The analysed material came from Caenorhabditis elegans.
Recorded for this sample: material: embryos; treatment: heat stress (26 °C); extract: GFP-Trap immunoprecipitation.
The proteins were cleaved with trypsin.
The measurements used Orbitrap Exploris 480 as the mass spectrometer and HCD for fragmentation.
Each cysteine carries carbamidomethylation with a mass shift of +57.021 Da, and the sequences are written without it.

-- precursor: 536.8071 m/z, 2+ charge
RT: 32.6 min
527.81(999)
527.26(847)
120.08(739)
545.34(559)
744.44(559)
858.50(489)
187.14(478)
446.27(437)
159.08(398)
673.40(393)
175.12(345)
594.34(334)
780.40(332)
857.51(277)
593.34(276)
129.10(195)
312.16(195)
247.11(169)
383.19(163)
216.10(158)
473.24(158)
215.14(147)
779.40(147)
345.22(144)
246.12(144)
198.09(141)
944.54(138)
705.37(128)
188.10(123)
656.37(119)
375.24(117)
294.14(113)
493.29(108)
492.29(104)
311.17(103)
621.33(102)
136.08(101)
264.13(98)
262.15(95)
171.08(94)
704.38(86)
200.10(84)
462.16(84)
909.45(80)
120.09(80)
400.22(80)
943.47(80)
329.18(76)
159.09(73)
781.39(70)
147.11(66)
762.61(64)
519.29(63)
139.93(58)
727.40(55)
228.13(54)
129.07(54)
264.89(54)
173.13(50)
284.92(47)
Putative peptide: QSLAQVALSR 0.99
Modifications: none | Formula: C45H81N15O15 | Matched intensity: 43% | Bond coverage: 9 of 9 | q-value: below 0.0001 | Protein match: Autophagy-related protein 101 (epg-9, Q95XH2) | Residues: 244-253 | Measured neutral mass: 1071.600 Da
Identified fragments:
ion	m/z
y(1)	175.12
y(2)	262.15
y(3)	375.24
y(4)	446.27
y(5)	545.34
y(6)	673.40
y(7)	744.44
y(8)	857.51
y(9)	944.54
b(2)	216.10
b(3)	329.18
b(4)	400.22
y(6)-NH3	656.37
y(7)-NH3	727.40
b(2)-H2O	198.09
b(3)-H2O	311.17
b(3)-NH3	312.16
b(4)-NH3	383.19
a(2)	188.10
p-H2O 2+	527.81
AQ internal	200.10
QV internal	228.13